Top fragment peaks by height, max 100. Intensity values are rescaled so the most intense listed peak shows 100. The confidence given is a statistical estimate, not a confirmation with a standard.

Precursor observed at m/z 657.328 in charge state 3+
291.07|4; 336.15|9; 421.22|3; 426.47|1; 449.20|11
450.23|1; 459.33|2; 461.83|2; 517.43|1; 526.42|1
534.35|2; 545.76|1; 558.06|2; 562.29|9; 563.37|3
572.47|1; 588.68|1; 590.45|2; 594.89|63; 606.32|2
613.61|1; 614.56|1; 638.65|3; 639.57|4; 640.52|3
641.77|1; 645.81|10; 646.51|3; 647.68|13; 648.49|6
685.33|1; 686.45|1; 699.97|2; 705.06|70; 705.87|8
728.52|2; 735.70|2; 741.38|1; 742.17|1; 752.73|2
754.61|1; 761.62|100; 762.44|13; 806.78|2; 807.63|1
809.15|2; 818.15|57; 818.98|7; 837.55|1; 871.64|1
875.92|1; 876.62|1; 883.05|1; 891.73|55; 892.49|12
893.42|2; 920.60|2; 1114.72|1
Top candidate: GMFLIDNQEAIKNEYGK (prob. 99%)
PTMs: none; Molecular formula: C87H136N22O28S; Explained intensity: 76%; Neutral mass: 1968.962 Da
Peaks accounted for: 336.15 -> b3, 421.22 -> a4, 449.20 -> b4, 450.23 -> b4 13C, 534.35 -> a5, 562.29 -> b5, 563.37 -> b5 13C, 594.89 -> y15^3, 647.68 -> y11^2, 705.06 -> y12^2, 761.62 -> y13^2, 818.15 -> y14^2, 891.73 -> y15^2

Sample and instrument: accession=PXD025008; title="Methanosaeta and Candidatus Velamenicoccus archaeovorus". Sample details: run type: fraction series; organism: Methanosaeta and Candidatus Velamenicoccus archaeovorus (enrichment culture); material: cells; medium: methanogenic medium with limonene as carbon source; fraction: gel slice 10. Proteins were cut into peptides with trypsin. The mass spectrometer used was LTQ Orbitrap Velos, with CID as the fragmentation method. Fragment masses are of low resolution, good to about 0.5 m/z.